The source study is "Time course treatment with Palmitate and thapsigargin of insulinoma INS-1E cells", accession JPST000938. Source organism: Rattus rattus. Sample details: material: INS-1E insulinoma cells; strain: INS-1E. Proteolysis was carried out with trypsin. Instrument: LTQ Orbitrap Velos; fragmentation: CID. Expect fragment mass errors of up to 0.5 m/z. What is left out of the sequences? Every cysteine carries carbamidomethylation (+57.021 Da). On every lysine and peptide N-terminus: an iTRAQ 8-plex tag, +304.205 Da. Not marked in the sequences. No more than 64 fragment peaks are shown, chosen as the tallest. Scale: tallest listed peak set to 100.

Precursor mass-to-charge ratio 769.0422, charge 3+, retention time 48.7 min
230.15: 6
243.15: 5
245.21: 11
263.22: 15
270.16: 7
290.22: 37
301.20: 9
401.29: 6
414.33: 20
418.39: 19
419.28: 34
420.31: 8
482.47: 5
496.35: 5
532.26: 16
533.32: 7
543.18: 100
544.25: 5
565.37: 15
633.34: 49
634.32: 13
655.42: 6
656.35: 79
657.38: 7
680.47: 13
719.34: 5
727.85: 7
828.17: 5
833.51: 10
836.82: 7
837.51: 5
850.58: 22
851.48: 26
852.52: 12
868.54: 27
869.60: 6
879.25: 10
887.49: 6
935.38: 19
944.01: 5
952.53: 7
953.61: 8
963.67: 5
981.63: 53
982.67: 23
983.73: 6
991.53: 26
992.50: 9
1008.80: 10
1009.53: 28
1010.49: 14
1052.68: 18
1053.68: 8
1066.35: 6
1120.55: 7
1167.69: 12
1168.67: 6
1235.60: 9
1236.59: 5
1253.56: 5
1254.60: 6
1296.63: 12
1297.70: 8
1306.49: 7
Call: LFDSTIADEGTW[Dioxidation]TLEDR, 0.90
Chemical formula: C93[13C]7H153N24[15N]O37
Calculated mass: 2304.1064 Da
Precursor mass error: -0.7 ppm
Intensity explained: 63%
Protein: NudC domain-containing protein 2 (Nudcd2, Q5M823)
Location: 66-82
Order not fixed by the main ion series: S4-T5, D16-R17
Assignments: y2 = 290.22, y3-H2O = 401.29, b1 = 418.39, y3 = 419.28, y3 isotope = 420.31, y8-H2O++ = 496.35, y4 = 532.26, y4 isotope = 533.32, b2 = 565.37, y5 = 633.34, y5 isotope = 634.32, b3 = 680.47, b11++ = 727.85, y6-H2O = 833.51, b5-H2O = 850.58, y6 = 851.48, y6 isotope = 852.52, b5 = 868.54, b5 isotope = 869.60, b13++ = 887.49, b14++ = 944.01, y7 = 952.53, a6 = 953.61, b6-H2O = 963.67, b6 = 981.63, b6 isotope = 982.67, y8-H2O = 991.53, y8-H2O isotope = 992.50, b15++ = 1008.80, y8 = 1009.53, y8 isotope = 1010.49, b7 = 1052.68, b7 isotope = 1053.68, y9-H2O = 1120.55, b8 = 1167.69, b8 isotope = 1168.67, y10-H2O = 1235.60, y10 = 1253.56, b9 = 1296.63, b9 isotope = 1297.70